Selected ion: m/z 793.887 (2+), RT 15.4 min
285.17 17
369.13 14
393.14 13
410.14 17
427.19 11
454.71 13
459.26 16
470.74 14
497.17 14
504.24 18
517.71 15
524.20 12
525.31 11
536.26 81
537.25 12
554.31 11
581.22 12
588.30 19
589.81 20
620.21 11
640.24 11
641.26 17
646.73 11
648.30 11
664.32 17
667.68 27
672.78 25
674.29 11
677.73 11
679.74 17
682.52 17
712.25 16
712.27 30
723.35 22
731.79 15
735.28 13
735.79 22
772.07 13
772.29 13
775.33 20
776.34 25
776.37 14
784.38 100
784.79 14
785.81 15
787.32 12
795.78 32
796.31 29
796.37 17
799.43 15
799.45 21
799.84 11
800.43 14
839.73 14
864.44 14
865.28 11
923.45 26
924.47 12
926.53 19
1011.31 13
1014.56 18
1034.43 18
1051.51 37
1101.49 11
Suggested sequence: QRPPEDSIQPYEK (confidence 0.55); alternatively other (confidence 0.45)
What each peak is:
b2 285.17
y4 536.26
y5 664.32
b6 723.35
y7 864.44
b8 923.45
b9 1051.51

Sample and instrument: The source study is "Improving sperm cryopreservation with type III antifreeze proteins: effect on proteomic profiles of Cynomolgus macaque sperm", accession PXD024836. Experimental condition: organism: Macaca fascicularis; material: sperm. Enzymatic digestion was performed using trypsin. Recorded on timsTOF Pro.